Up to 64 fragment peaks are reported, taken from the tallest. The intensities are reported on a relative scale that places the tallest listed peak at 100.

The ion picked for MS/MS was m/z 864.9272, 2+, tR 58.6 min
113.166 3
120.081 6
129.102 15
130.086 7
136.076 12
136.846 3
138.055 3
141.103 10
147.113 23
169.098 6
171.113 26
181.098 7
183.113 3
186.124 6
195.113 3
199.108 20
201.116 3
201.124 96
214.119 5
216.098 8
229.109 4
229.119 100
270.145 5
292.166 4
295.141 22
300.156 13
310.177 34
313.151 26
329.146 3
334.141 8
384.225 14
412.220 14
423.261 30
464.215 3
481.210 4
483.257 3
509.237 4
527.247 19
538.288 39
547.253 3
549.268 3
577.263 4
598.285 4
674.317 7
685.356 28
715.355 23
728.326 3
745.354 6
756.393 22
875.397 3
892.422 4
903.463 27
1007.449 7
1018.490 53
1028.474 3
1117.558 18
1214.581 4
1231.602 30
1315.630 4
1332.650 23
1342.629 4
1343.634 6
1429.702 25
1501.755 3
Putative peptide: DLAPTNVDFAFN(deam)LYK 99%
Modified residues: deamidation on N12 | Formula: C81H117N17O25 | Matched intensity: 89% | Bond coverage: 13 of 14 | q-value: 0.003 | Protein match: Corticosteroid-binding globulin (Serpina6, Q06770) | Precursor neutral mass: 1727.840 Da | Residues the ladder does not order: D1-L2
Fragment matches: {"y1": 147.113, "y2": 310.177, "y3": 423.261, "y4": 538.288, "y5": 685.356, "y6": 756.393, "y7": 903.463, "y8": 1018.490, "y9": 1117.558, "y10": 1231.602, "y11": 1332.650, "y12": 1429.702, "y12^2": 715.355, "b2": 229.119, "b3": 300.156, "y1-H2O": 129.102, "y1-NH3": 130.086, "y2-H2O": 292.166, "y10-NH3": 1214.581, "y11-NH3": 1315.630, "a2": 201.124, "int AP-CO": 141.103, "int AP": 169.098, "int PT-CO": 171.113, "int PT-H2O": 181.098, "int NV-CO": 186.124, "int PT": 199.108, "int NV": 214.119, "int TN": 216.098, "int APT": 270.145, "int PTN-H2O": 295.141, "int PTN": 313.151, "int NVD": 329.146, "int DFA": 334.141, "int PTNV": 412.220, "int DFAF": 481.210, "int PTNVD": 527.247, "int PTNVDF": 674.317, "F immonium": 120.081, "Y immonium": 136.076}

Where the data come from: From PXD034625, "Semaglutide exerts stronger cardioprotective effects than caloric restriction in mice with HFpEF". The sample originates from Mus musculus. Sample conditions: material: blood plasma. The peptides come from proteins digested with trypsin. Note that fragmentation was by HCD.